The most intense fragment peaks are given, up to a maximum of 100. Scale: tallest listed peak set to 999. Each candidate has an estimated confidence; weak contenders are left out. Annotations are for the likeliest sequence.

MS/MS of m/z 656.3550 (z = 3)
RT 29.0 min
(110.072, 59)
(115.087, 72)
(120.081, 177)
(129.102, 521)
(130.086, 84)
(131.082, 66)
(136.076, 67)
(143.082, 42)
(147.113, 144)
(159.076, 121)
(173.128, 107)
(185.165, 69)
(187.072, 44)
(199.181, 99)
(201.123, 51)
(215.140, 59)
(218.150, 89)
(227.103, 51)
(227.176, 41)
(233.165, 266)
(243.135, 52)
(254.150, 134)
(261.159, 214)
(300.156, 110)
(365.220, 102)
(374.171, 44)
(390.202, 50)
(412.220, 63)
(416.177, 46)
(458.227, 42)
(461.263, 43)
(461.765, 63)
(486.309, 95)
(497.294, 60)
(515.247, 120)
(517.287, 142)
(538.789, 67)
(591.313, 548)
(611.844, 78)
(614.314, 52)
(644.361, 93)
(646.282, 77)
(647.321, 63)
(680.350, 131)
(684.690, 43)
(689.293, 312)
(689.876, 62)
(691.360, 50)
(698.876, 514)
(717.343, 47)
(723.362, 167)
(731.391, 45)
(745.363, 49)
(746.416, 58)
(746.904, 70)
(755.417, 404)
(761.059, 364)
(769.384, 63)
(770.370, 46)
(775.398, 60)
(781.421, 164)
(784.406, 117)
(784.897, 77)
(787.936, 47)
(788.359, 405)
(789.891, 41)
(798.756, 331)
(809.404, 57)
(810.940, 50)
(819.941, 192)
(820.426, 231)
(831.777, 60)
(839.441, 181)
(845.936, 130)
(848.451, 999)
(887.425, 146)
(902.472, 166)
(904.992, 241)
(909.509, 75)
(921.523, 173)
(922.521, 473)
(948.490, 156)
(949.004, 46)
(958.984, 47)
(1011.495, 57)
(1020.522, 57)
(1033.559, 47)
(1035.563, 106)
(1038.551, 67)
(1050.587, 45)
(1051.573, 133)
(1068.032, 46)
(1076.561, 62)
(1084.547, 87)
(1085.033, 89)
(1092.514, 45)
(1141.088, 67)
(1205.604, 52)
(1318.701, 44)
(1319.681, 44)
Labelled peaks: y1 +K 147.113, y4 +GRH 497.294, y5 +F 644.361, y6 +H 781.421, y7 +K 909.509, y8 +E 1038.551, y10²⁺ +AL 611.844, y12²⁺ +SS 698.876, y13²⁺ +I 755.417, y14²⁺ +E 819.941, y15²⁺ +G 848.451, y16²⁺ +L 904.992, b2 +AS 159.076, b5 +LGE 458.227, y1-H2O 129.102, y1-NH3 130.086, y12-H2O²⁺ 689.876, y13-H2O²⁺ 746.416, y13-NH3²⁺ 746.904, y14-H2O²⁺ 810.940, y15-H2O²⁺ 839.441, b3-H2O 254.150, a2 131.082, internal LGE 300.156, H immonium 110.072, F immonium 120.081
Top hit: ASLGEISSALEKHFGRHK
Posterior probability: 99%
Modified residues: none | Molecular formula: C86H139N27O26 | Calculated monoisotopic mass: 1966.0385 Da | Cleavages seen: 12 of 17 | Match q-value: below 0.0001 | Observed mass: 1966.043 Da

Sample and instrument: Taxonomy: Akkermansia muciniphila ATCC BAA-835. Conditions of this sample: strain: MucT (ATCC BAA-835); material: cells; medium: basal medium; treatment: vehicle control; time: 21 h. Proteolysis was carried out with trypsin. The spectra come from Orbitrap Exploris 480, and fragmentation was by HCD.